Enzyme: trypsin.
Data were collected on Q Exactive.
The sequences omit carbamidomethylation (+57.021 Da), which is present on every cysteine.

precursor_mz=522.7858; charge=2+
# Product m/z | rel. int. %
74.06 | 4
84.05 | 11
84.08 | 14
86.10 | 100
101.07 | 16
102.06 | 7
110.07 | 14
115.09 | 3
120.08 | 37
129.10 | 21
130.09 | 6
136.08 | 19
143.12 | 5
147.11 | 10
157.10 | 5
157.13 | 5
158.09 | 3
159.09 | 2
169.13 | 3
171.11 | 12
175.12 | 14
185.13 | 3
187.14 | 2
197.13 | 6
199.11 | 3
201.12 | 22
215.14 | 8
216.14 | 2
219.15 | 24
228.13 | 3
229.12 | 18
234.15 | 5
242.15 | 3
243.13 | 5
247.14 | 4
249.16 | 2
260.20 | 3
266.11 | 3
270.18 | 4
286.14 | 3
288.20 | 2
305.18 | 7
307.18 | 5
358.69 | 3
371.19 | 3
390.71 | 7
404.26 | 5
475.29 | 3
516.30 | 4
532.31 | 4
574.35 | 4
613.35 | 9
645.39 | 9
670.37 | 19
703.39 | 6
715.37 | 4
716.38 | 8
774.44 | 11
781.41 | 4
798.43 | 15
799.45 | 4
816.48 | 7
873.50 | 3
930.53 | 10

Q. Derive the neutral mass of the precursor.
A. Mass (neutral) 1043.557 Da, computed as (m/z − 1.00728) × 2.

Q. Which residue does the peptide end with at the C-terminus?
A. Arginine (R).

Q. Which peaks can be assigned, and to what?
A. immonium Q-NH3 (84.05); immonium L/I (86.10); immonium Q (101.07); immonium F (120.08); y1-NH3 (158.09); y1 (175.12); a2 (219.15); int. VQ (228.13); b2 (247.14); y2 (288.20); y5^2 (307.18); y4 (516.30); y5 (613.35); y6 (670.37); y7-NH3 (781.41); y7 (798.43)

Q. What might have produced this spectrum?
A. FVQGPPMIR, probability 0.99
Further peaks fit a co-eluting peptide: LGVELQVASK (2+, m/z 522.31): y1 (147.11); b2 (171.11); y2 (234.15); b3 (270.18); y3 (305.18); y5 (532.31); y6 (645.39); y7 (774.44); y9 (930.53)